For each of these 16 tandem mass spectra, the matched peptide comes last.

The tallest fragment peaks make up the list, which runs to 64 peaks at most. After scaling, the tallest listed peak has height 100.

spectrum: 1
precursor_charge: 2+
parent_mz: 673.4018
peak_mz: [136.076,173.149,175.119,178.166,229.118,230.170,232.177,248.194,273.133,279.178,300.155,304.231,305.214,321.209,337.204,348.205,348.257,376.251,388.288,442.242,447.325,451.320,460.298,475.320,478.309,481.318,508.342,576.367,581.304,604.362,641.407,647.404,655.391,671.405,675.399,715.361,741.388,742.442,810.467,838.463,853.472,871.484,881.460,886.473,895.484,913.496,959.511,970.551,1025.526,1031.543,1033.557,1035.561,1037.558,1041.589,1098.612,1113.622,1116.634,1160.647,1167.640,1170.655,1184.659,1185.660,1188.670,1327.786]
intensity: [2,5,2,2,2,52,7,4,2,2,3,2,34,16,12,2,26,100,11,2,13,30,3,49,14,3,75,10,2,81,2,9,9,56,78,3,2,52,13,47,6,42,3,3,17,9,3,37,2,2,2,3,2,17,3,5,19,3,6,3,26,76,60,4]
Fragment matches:
451.320  y1 +K(tmtpro)
508.342  y2 +G
671.405  y3 +Y
742.442  y4 +A
871.484  y5 +E
970.551  y6 +V
376.251  b1 +(tmtpro)-A
475.320  b2 +V
604.362  b3 +E
675.399  b4 +A
838.463  b5 +Y
895.484  b6 +G
853.472  y5-H2O
348.257  a1
447.325  a2
576.367  a3
647.404  a4
810.467  a5
229.118  internal-VE
300.155  internal-VEA
136.076  immonium Y
305.214  intact tag
Peptide call: (tmtpro)-AVEAYGK(tmtpro) 0.99
Molecular formula: C49[13C]14H102N10[15N]4O17
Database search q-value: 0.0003

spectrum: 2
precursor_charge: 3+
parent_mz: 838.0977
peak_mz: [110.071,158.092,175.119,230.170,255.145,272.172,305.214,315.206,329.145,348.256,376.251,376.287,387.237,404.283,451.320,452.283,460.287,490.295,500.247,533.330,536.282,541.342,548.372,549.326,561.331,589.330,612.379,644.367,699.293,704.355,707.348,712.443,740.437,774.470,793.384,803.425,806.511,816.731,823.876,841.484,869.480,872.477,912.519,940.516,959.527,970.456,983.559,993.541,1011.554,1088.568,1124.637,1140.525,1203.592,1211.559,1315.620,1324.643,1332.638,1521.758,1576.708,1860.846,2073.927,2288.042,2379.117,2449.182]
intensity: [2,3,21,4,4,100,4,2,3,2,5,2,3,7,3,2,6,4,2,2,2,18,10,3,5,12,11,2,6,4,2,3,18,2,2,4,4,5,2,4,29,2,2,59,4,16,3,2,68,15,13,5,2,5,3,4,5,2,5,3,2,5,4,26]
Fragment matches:
175.119  y1 +R
272.172  y2 +P
970.456  y9
404.283  b1 +(tmtpro)-V
541.342  b2 +H
612.379  b3 +A
740.437  b4 +Q
869.480  b5 +E
940.516  b6 +A
1011.554  b7 +A
1124.637  b8 +I
158.092  y1-NH3
255.145  y2-NH3
1140.525  y11-CH4SO
1211.559  y12-CH4SO
1324.643  y13-CH4SO
993.541  b7-H2O
376.287  a1
712.443  a4
841.484  a5
912.519  a6
983.559  a7
329.145  internal-AQE
110.071  immonium H
305.214  intact tag
Peptide call: (tmtpro)-VHAQEAAIIASM(ox)PGAQETDPR 0.99
Molecular formula: C100[13C]7H175N29[15N]2O36S
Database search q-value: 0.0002
Protein match: Processing of 1, ribonuclease P/MRP family, (S. cerevisiae) (Pop1, Q8K205)
Organism: Mus musculus

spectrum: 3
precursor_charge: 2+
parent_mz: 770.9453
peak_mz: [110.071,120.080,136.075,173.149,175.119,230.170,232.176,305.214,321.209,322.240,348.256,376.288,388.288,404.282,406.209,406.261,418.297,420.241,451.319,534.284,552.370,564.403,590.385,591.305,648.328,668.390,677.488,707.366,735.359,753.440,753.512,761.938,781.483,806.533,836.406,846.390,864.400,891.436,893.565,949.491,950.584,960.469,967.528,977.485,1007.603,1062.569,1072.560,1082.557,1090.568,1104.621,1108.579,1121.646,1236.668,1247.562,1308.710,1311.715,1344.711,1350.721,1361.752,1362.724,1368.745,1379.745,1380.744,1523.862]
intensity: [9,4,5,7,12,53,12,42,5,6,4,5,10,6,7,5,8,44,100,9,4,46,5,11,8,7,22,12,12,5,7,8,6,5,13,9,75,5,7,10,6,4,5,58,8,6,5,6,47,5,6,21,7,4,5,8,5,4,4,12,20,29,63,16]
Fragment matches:
451.319  y1 +K(tmtpro)
564.403  y2 +L
677.488  y3 +I
806.533  y4 +E
893.565  y5 +S
950.584  y6 +G
1007.603  y7 +G
1121.646  y8 +N
420.241  b1 +(tmtpro)-D
534.284  b2 +N
591.305  b3 +G
648.328  b4 +G
735.359  b5 +S
864.400  b6 +E
977.485  b7 +I
1090.568  b8 +L
1104.621  y8-NH3
846.390  b6-H2O
1072.560  b8-H2O
707.366  a5
836.406  a6
949.491  a7
1062.569  a8
761.938  precursor-H2O²⁺
305.214  intact tag
Peptide call: (tmtpro)-DNGGSEILK(tmtpro) 0.99
Molecular formula: C54[13C]14H115N13[15N]4O22
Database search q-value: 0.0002
Protein match: Fibronectin type III domain-containing protein 3B (Fndc3b, A0A0R4J0H8)
Organism: Mus musculus

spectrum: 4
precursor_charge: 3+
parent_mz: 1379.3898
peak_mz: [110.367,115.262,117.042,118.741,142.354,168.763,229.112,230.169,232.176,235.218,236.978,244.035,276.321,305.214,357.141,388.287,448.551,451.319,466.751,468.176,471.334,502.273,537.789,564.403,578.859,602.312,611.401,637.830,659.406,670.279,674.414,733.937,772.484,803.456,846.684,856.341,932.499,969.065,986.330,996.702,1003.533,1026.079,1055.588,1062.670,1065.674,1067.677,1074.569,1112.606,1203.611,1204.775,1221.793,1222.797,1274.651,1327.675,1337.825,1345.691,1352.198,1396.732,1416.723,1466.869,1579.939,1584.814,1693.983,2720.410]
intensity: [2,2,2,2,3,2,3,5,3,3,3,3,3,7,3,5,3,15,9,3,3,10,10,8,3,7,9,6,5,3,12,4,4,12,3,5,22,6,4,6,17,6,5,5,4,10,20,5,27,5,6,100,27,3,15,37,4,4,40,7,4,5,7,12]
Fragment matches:
451.319  y1 +K(tmtpro)
564.403  y2 +L
996.702  y3 +K(tmtpro)
1222.797  y5 +PE
1337.825  y6 +D
1466.869  y7 +E
733.937  y7²⁺
1579.939  y8 +L
1693.983  y9 +N
1026.079  y12²⁺ +DLE
2720.410  y19
674.414  b3 +(ac)-AQK(tmtpro)
803.456  b4 +E
932.499  b5 +E
466.751  b5²⁺
1003.533  b6 +A
502.273  b6²⁺
1074.569  b7 +A
537.789  b7²⁺
1203.611  b8 +E
602.312  b8²⁺
1274.651  b9 +A
637.830  b9²⁺
1345.691  b10 +A
1416.723  b11 +A
1584.814  b13 +PA
1352.198  y19-NH3²⁺
1327.675  b10-H2O
659.406  internal-PEK(tmtpro)
772.484  internal-PEK(tmtpro)L
305.214  intact tag
Peptide call: (ac)-AQK(tmtpro)EEAAEAAAPASQNGDDLENLEDPEK(tmtpro)LK(tmtpro) 0.99
Molecular formula: C158[13C]21H290N40[15N]6O64
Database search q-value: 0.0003
Protein match: C->U-editing enzyme APOBEC-2 (Apobec2, Q9WV35)
Organism: Mus musculus

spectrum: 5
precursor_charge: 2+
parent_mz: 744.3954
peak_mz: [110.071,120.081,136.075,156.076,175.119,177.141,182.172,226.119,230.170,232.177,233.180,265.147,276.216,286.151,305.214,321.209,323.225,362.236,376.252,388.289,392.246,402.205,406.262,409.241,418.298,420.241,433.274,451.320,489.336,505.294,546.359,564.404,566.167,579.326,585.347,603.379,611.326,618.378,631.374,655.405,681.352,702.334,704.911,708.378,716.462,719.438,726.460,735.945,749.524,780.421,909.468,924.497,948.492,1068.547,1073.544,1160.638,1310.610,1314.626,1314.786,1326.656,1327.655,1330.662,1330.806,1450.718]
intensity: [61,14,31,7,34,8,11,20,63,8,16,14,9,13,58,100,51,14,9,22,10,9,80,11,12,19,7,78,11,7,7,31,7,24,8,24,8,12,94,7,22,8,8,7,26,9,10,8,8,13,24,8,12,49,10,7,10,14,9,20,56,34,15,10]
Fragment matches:
175.119  y1 +R
579.326  y4 +YIQ
1068.547  y8
420.241  b1 +(tmtpro)-D
681.352  b3 +FN
780.421  b4 +V
909.468  b5 +E
286.151  y2-NH3
392.246  a1
120.081  immonium F
136.075  immonium Y
305.214  intact tag
Peptide call: (tmtpro)-DFNVEYIQR 0.98
Molecular formula: C61[13C]7H103N15[15N]2O20
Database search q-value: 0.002
Protein match: Lysine-specific demethylase 2A (Kdm2a, P59997)
Organism: Mus musculus

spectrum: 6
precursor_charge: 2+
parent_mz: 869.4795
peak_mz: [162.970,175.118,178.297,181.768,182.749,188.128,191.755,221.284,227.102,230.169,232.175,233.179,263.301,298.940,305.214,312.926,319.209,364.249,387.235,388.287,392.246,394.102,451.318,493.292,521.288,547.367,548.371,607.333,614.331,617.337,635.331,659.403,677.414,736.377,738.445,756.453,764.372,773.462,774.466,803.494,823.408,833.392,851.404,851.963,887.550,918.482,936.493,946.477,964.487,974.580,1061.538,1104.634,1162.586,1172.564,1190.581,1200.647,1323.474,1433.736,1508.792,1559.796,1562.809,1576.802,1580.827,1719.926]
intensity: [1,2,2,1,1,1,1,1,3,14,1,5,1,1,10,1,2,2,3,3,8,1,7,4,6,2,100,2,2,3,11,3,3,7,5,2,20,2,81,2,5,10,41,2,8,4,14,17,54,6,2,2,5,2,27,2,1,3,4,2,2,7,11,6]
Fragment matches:
451.318  y1 +K(tmtpro)
548.371  y2 +P
677.414  y3 +E
774.466  y4 +P
887.550  y5 +L
974.580  y6 +S
392.246  b1 +(tmtpro)-S
521.288  b2 +E
635.331  b3 +N
764.372  b4 +E
851.404  b5 +S
964.487  b6 +L
1061.538  b7 +P
1190.581  b8 +E
659.403  y3-H2O
756.453  y4-H2O
1200.647  y8-NH3
833.392  b5-H2O
946.477  b6-H2O
1172.564  b8-H2O
364.249  a1
493.292  a2
607.333  a3
736.377  a4
823.408  a5
936.493  a6
1162.586  a8
227.102  internal-PE
305.214  intact tag
Peptide call: (tmtpro)-SENESLPEPK(tmtpro) 0.99
Molecular formula: C63[13C]14H126N14[15N]4O26
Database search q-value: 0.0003
Protein match: MICOS complex subunit Mic27 (Apool, Q78IK4)
Organism: Mus musculus

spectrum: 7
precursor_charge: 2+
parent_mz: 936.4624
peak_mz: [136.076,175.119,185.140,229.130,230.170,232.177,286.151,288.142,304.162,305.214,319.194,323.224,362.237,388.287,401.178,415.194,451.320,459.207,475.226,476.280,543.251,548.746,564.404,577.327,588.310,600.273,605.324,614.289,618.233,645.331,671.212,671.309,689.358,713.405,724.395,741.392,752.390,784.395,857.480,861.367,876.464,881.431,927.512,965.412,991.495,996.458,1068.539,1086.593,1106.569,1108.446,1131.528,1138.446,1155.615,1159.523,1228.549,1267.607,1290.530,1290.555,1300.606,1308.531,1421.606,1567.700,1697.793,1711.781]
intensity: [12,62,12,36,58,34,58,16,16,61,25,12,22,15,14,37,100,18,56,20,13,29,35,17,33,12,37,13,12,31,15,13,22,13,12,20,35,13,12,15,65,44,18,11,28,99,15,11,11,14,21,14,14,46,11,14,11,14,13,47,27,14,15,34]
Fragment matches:
451.320  y1 +K[+304.2071]
564.404  y2 +L
713.405  y3 +C[+45.9877]
876.464  y4 +Y
991.495  y5 +D
1267.607  y7 +FE
362.237  b1 +[+304.2071]-G
476.280  b2 +N
605.324  b3 +E
752.390  b4 +F
881.431  b5 +E
996.458  b6 +D
1159.523  b7 +Y
1308.531  b8 +C[+45.9877]
1421.606  b9 +L
577.327  a3
724.395  a4
1131.528  a7
136.076  immonium Y
305.214  intact tag
Peptide call: [+304.2071]-GNEFEDYC[+45.9877]LK[+304.2071] 0.90
Protein match: Probable ATP-dependent RNA helicase DDX6 (Ddx6, P54823)
Organism: Mus musculus

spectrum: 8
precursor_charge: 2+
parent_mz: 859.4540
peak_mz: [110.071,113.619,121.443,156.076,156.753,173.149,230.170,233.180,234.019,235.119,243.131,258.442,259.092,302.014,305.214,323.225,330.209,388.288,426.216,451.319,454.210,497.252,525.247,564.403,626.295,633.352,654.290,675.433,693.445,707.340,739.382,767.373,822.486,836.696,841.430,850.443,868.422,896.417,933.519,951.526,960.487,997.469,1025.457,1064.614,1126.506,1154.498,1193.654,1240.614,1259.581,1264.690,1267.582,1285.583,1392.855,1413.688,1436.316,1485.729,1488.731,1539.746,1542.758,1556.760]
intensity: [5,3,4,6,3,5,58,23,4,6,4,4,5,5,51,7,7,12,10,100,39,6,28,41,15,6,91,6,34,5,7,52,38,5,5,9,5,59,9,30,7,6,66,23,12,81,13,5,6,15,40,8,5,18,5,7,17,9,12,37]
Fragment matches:
451.319  y1 +K[+304.2071]
564.403  y2 +L
693.445  y3 +E
822.486  y4 +E
951.526  y5 +E
1064.614  y6 +L
1193.654  y7 +E
1264.690  y8 +A
454.210  b1 +[+304.2071]-C[+45.9877]
525.247  b2 +A
654.290  b3 +E
767.373  b4 +L
896.417  b5 +E
1025.457  b6 +E
1154.498  b7 +E
1267.582  b8 +L
675.433  y3-H2O
933.519  y5-H2O
426.216  a1
497.252  a2
626.295  a3
739.382  a4
868.422  a5
1126.506  a7
850.443  precursor-H2O²⁺
243.131  internal-EL
259.092  internal-EE
305.214  intact tag
Peptide call: [+304.2071]-C[+45.9877]AELEEELK[+304.2071] 0.90
Protein match: Tropomyosin alpha-1 chain (Tpm1, P58771)
Organism: Mus musculus

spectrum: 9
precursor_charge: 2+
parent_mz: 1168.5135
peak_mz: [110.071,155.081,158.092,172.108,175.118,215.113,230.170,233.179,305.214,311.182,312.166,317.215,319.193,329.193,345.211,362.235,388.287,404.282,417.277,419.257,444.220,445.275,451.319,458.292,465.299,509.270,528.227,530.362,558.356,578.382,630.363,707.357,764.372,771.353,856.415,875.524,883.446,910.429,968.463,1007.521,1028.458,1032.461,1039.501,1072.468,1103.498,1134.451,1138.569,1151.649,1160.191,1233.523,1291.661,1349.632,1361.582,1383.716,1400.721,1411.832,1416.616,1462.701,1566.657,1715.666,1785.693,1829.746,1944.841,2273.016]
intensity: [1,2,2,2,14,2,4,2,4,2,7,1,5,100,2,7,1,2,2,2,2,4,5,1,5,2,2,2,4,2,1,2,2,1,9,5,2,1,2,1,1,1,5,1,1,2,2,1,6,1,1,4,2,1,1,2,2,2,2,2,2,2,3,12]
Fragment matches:
175.118  y1 +R
329.193  y3 +PG
444.220  y4 +D
856.415  y8
1134.451  y10 +C[+45.9877]E
1233.523  y11 +V
1361.582  y13 +GA
362.235  b1 +[+304.2071]-G
509.270  b2 +M[+15.9949]
771.353  b4 +LC[+45.9877]
1032.461  b7 +GFG
1103.498  b8 +A
158.092  y1-NH3
215.113  y2-NH3
311.182  y3-H2O
312.166  y3-NH3
445.275  b2-CH4SO
558.356  b3-CH4SO
707.357  b4-CH4SO
764.372  b5-CH4SO
968.463  b7-CH4SO
1039.501  b8-CH4SO
1138.569  b9-CH4SO
1416.616  b11-CH4SO
155.081  internal-PG
528.227  internal-PSVED
305.214  intact tag
Peptide call: [+304.2071]-GM[+15.9949]LC[+45.9877]GFGAVC[+45.9877]EPSVEDPGR 0.90
Protein match: Agrin (Agrn, A2ASQ1)
Organism: Mus musculus

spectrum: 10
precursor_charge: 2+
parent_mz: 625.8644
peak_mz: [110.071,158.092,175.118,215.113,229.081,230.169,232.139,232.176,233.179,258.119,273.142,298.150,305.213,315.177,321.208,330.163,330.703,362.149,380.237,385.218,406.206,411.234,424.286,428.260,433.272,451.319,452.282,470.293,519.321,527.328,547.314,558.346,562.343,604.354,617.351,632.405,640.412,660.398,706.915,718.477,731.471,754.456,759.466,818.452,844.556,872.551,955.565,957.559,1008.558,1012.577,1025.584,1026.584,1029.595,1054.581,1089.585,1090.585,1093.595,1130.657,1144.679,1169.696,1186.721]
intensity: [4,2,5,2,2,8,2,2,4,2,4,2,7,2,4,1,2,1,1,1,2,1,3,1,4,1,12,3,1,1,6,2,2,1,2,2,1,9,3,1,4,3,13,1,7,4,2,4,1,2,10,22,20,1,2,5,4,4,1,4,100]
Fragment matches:
175.118  y1 +R
232.139  y2 +G
818.452  y7
433.272  b1 +(tmtpro)-Q
547.314  b2 +N
660.398  b3 +L
759.466  b4 +V
872.551  b5 +I
158.092  y1-NH3
215.113  y2-NH3
315.177  y3-CH4SO
362.149  y3-NH3
428.260  y4-CH4SO
527.328  y5-CH4SO
640.412  y6-CH4SO
754.456  y7-CH4SO
519.321  a2
632.405  a3
731.471  a4
844.556  a5
617.351  precursor-NH3²⁺
305.213  intact tag
Peptide call: (tmtpro)-QNLVIM(ox)GR 0.99
Molecular formula: C47[13C]7H96N14[15N]2O15S
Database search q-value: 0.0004
Protein match: Dihydrofolate reductase (Dhfr, P00375)
Organism: Mus musculus

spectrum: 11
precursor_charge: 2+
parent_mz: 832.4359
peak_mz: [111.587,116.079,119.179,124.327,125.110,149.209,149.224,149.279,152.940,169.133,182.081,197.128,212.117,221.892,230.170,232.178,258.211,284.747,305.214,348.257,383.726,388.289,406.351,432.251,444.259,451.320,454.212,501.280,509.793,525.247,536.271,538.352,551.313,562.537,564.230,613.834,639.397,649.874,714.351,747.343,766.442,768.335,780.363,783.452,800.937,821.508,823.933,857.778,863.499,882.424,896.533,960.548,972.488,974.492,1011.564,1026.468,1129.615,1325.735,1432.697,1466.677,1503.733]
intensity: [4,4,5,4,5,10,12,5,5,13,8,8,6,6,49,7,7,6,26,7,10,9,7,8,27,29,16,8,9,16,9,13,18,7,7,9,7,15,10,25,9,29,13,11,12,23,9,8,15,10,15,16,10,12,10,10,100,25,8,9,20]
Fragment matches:
451.320  y1 +K[+304.2071]
538.352  y2 +S
639.397  y3 +T
783.452  y5 +GS
896.533  y6 +L
1011.564  y7 +D
454.212  b1 +[+304.2071]-C[+45.9877]
525.247  b2 +A
768.335  b4 +QD
305.214  intact tag
Peptide call: [+304.2071]-C[+45.9877]AQDLGSTSK[+304.2071] 0.90
Protein match: Talin-2 (Tln2, Q71LX4)
Organism: Mus musculus

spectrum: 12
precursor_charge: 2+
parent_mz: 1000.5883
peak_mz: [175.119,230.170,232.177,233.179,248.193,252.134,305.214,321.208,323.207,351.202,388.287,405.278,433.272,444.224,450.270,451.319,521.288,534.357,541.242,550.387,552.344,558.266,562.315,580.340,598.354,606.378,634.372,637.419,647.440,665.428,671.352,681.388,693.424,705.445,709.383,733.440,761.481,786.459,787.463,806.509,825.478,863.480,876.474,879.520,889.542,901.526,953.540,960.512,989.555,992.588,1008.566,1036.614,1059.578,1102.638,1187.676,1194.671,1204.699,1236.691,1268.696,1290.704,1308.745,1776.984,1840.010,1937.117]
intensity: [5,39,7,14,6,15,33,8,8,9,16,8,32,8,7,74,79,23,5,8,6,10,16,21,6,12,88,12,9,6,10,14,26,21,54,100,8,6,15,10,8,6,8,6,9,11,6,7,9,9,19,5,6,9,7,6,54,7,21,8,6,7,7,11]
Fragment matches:
451.319  y1 +K(tmtpro)
550.387  y2 +V
637.419  y3 +S
879.520  y5 +NQ
1194.671  y8 +SDI
433.272  b1 +(tmtpro)-Q
580.340  b2 +F
693.424  b3 +L
806.509  b4 +L
1008.566  b6 +SD
405.278  a1
552.344  a2
665.428  a3
305.214  intact tag
Peptide call: (tmtpro)-QFLLSDINQSVK(tmtpro) 0.99
Molecular formula: C78[13C]14H152N18[15N]4O26
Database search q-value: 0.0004
Protein match: Phenylalanine--tRNA ligase, mitochondrial (Fars2, Q99M01)
Organism: Mus musculus

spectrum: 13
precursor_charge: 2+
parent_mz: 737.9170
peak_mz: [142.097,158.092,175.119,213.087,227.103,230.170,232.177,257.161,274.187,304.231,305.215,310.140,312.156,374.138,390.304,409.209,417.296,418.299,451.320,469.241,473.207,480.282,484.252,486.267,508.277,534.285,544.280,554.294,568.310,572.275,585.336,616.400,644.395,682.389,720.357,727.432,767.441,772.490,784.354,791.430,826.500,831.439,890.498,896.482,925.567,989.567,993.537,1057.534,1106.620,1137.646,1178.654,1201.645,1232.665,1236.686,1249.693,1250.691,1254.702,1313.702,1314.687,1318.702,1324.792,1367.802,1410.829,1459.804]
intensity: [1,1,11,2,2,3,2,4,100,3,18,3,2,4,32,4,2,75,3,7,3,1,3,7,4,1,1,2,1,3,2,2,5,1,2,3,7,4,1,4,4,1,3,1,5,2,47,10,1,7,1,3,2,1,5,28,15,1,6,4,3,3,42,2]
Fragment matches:
175.119  y1 +R
274.187  y2 +V
486.267  y4 +PD
585.336  y5 +V
831.439  y7 +M(ox)V
1057.534  y9 +PE
418.299  b1 +(tmtpro)-I
644.395  b3 +PE
791.430  b4 +M(ox)
890.498  b5 +V
989.567  b6 +V
1201.645  b8 +PD
158.092  y1-NH3
257.161  y2-NH3
469.241  y4-NH3
568.310  y5-NH3
767.441  y7-CH4SO
896.482  y8-CH4SO
993.537  y9-CH4SO
727.432  b4-CH4SO
826.500  b5-CH4SO
925.567  b6-CH4SO
1137.646  b8-CH4SO
390.304  a1
616.400  a3
213.087  internal-PD
227.103  internal-PE
312.156  internal-VPD
374.138  internal-PEM(ox)
473.207  internal-PEM(ox)V
572.275  internal-PEM(ox)VV
305.215  intact tag
Peptide call: (tmtpro)-IPEM(ox)VVPDVR 0.99
Molecular formula: C59[13C]7H112N14[15N]2O19S
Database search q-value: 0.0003
Protein match: Periaxin (Prx, O55103)
Organism: Mus musculus

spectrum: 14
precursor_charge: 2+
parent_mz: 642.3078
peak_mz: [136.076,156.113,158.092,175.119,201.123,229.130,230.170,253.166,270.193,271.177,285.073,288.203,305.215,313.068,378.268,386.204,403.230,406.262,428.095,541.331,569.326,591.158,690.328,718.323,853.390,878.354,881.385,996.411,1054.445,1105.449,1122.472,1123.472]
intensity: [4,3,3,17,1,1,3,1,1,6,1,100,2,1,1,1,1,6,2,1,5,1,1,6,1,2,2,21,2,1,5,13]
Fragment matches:
175.119  y1 +R
288.203  y2 +L
403.230  y3 +D
878.354  y6 +YC[+45.9877]Y
406.262  b1 +[+304.2071]-T
569.326  b2 +Y
718.323  b3 +C[+45.9877]
881.385  b4 +Y
996.411  b5 +D
158.092  y1-NH3
270.193  y2-H2O
271.177  y2-NH3
386.204  y3-NH3
378.268  a1
541.331  a2
690.328  a3
853.390  a4
285.073  internal-YC[+45.9877]-CO
313.068  internal-YC[+45.9877]
428.095  internal-C[+45.9877]YD
591.158  internal-YC[+45.9877]YD
136.076  immonium Y
305.215  intact tag
Peptide call: [+304.2071]-TYC[+45.9877]YDLR 0.90
Protein match: Mitochondrial carrier homolog 2 (Mtch2, Q791V5)
Organism: Mus musculus

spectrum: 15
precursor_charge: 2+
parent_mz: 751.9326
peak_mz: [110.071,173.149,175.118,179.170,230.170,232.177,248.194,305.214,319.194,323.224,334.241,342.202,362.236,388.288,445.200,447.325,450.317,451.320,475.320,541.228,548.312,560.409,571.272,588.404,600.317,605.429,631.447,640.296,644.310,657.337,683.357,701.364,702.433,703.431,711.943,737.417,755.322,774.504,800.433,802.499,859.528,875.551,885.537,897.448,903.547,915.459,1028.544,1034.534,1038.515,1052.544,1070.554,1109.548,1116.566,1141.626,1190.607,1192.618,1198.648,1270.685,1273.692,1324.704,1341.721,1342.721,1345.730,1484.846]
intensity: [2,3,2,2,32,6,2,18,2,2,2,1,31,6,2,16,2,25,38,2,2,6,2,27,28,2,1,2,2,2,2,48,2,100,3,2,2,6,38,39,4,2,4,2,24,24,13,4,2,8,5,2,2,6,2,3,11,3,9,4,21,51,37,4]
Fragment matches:
451.320  y1 +K[+304.2071]
600.317  y2 +C[+45.9877]
701.364  y3 +T
800.433  y4 +V
915.459  y5 +D
1028.544  y6 +L
1141.626  y7 +L
362.236  b1 +[+304.2071]-G
475.320  b2 +L
588.404  b3 +L
703.431  b4 +D
802.499  b5 +V
903.547  b6 +T
1052.544  b7 +C[+45.9877]
683.357  y3-H2O
897.448  y5-H2O
885.537  b6-H2O
1034.534  b7-H2O
334.241  a1
447.325  a2
560.409  a3
774.504  a5
875.551  a6
342.202  internal-LLD
305.214  intact tag
Peptide call: [+304.2071]-GLLDVTC[+45.9877]K[+304.2071] 0.90
Protein match: S-phase kinase-associated protein 1 (Skp1, Q9WTX5)
Organism: Mus musculus

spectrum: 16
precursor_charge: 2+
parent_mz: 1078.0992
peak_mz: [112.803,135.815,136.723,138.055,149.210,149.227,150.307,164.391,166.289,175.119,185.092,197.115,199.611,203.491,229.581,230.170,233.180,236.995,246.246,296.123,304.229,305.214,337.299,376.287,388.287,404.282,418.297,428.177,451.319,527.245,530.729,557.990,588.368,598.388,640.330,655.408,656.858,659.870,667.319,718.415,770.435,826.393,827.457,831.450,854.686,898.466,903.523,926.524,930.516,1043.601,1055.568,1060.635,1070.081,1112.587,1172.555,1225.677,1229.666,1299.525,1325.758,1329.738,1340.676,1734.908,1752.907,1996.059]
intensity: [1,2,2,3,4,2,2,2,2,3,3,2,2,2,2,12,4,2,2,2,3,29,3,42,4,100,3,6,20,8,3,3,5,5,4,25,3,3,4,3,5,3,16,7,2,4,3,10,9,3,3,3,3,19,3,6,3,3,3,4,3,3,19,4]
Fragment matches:
451.319  y1 +K(tmtpro)
598.388  y2 +F
655.408  y3 +G
770.435  y4 +D
827.457  y5 +G
926.524  y6 +V
1055.568  y7 +E
1112.587  y8 +G
1225.677  y9 +L
404.282  b1 +(tmtpro)-V
588.368  b3 +PS
831.450  b5 +EN
930.516  b6 +V
1043.601  b7 +L
1229.666  b9 +GE
376.287  a1
185.092  internal-PS
428.177  internal-PSEN
527.245  internal-PSENV
640.330  internal-PSENVL
305.214  intact tag
Peptide call: (tmtpro)-VPSENVLGEVGDGFK(tmtpro) 0.99
Molecular formula: C84[13C]14H157N19[15N]4O30
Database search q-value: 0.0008
Protein match: Very long-chain specific acyl-CoA dehydrogenase, mitochondrial (Acadvl, P50544)
Organism: Mus musculus

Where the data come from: The sample was prepared from Mus musculus. Digestion enzyme: trypsin. Instrument = Orbitrap Fusion Lumos.